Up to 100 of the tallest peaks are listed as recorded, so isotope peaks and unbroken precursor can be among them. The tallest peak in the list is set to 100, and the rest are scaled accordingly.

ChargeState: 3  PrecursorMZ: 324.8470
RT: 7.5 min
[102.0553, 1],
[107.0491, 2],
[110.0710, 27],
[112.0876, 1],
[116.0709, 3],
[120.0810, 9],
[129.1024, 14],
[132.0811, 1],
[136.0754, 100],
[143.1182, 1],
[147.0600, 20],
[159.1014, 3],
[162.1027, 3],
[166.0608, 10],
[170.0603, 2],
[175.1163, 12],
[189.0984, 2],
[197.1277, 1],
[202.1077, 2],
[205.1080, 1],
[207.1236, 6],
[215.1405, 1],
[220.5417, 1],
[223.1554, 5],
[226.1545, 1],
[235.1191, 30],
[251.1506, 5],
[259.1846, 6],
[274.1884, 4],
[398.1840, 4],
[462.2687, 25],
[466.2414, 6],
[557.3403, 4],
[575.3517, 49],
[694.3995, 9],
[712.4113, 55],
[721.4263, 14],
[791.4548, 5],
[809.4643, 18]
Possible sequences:
#1 YPHLTSVR, almost certain
Chemical formula: C44H69N13O12
Error: +0.3 ppm
Matched intensity: 78%
Bonds covered: 6 of 7
Measured neutral mass: 971.519 Da
Fragment matches:
110.0710 Imm-H
112.0876 Imm-R-NH3
136.0754 Imm-Y
175.1163 y1
197.1277 int(LT-H2O)
207.1236 int(PH-CO)
215.1405 int(LT)
223.1554 int(HL-CO)
235.1191 int(PH)
251.1506 int(HL)
274.1884 y2
398.1840 b3
462.2687 y4
557.3403 y5-H2O
575.3517 y5
694.3995 y6-H2O
712.4113 y6
791.4548 y7-H2O
809.4643 y7

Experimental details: Proteolysis: trypsin.